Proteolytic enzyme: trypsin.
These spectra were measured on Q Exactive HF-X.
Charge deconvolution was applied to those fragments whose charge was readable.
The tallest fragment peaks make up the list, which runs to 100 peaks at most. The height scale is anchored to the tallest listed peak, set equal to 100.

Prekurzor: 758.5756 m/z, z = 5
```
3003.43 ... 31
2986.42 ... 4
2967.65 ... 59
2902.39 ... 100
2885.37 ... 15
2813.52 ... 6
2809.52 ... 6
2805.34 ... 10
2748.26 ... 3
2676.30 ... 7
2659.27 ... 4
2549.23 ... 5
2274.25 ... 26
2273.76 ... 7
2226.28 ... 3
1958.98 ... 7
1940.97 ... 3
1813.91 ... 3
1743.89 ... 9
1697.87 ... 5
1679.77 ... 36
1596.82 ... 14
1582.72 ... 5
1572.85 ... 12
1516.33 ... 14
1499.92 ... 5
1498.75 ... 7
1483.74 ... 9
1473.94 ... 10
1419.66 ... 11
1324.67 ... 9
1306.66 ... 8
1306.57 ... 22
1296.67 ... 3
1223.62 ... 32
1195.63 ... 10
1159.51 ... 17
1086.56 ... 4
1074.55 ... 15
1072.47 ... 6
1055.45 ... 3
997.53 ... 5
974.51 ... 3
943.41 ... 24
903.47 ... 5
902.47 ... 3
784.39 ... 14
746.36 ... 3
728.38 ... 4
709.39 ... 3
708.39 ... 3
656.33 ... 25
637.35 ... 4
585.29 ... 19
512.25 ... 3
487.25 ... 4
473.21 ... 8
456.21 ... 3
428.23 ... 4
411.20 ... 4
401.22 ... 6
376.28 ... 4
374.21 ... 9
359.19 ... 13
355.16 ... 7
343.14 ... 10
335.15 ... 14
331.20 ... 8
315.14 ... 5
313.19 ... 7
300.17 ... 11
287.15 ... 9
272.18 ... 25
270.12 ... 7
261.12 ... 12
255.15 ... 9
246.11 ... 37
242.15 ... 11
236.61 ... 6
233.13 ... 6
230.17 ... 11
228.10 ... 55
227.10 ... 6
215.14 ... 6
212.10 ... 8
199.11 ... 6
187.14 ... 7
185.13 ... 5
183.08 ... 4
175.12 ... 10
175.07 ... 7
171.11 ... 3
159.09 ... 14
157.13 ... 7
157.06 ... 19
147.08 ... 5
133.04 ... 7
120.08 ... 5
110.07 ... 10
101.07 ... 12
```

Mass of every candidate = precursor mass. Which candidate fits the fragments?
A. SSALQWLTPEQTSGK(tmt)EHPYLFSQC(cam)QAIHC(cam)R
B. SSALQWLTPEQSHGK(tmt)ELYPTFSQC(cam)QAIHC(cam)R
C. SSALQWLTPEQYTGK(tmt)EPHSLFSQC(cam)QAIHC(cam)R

Answer: A
Match counts for b and y ions: 20 for A, 17 for B and 18 for C.

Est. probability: 99%
Annotation: 2902.39 y22 | 228.10 b3-H2O | 246.11 b3 | 1679.77 y13 | 3003.43 y23 | 656.33 y5 | 272.18 int. WL-CO | 1306.57 y10 | 157.06 b2-H2O | 585.29 y4 | 1159.51 y9 | 2885.37 y22-NH3 | 159.09 Imm-W | 335.15 y2 | 784.39 y6 | 359.19 b4 | 261.12 int. PY | 101.07 Imm-Q | 1419.66 y11 | 300.17 int. WL | 230.17 intact tag | 242.15 int. LQ | 110.07 Imm-H | 2805.34 y21 | 175.12 y1 | 287.15 int. QW-CO | 374.21 int. PYL | 331.20 a4 | 1306.66 b21-H2O²⁺ | 157.13 int. AL-CO | 355.16 int. PEQ | 313.19 int. ALQ | 175.07 b2 | 187.14 int. LT-CO | 133.04 Imm-C(cam) | 2676.30 y20 | 236.61 y3²⁺ | 227.10 int. PE | 1072.47 y8 | 233.13 int. PY-CO | 199.11 int. TP | 401.22 int. WLT | 215.14 int. LT | 1582.72 y12 | 120.08 Imm-F | 147.08 a2 | 185.13 int. AL | 315.14 int. QW | 2659.27 y20-NH3 | 2986.42 y23-NH3 | 487.25 b5 | 428.23 int. LQW | 456.21 int. TPEQ | 1055.45 y8-NH3 | 171.11 int. TP-CO